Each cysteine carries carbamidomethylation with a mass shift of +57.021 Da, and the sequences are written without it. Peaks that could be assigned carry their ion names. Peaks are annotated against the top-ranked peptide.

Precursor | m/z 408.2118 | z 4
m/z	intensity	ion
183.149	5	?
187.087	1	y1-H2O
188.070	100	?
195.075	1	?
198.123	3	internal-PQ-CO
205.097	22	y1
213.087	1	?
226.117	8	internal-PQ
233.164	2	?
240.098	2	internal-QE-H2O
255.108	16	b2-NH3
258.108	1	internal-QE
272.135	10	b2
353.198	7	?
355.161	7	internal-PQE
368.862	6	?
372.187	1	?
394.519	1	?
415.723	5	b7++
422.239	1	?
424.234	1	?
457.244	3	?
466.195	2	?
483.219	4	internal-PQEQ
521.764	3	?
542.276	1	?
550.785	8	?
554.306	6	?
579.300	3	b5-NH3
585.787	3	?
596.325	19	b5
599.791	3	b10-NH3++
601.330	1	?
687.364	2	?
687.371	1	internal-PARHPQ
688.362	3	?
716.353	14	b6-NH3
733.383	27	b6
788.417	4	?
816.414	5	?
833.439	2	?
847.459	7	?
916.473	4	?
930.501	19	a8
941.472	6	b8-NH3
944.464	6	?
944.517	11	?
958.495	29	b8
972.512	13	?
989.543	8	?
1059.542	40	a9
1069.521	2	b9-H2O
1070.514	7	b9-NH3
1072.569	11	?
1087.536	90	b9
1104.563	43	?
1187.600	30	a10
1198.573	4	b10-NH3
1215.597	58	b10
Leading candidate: DRPARHPQEQPLW
Confidence: confident, 99%
Formula: C72H108N24O20
Bonds covered: 8 of 12
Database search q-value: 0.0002
Protein match: Proline-rich protein 4 (PRR4, Q16378)
Protein positions: 122-134
Organism: Homo sapiens
Precursor neutral mass: 1628.818 Da
Order taken from the database: D1-R2, P3-R5, P11-L12

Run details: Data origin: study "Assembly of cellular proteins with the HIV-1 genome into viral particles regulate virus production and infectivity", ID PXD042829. Organism: Homo sapiens. Sample details: strain: SupT1; material: virion RNA interactome capture eluate (oligo(dT) capture of purified viral particles). Protein cleavage by trypsin. The instrument was Q Exactive. Multiply charged fragments may be listed at their singly charged m/z, since the data were charge-deconvoluted.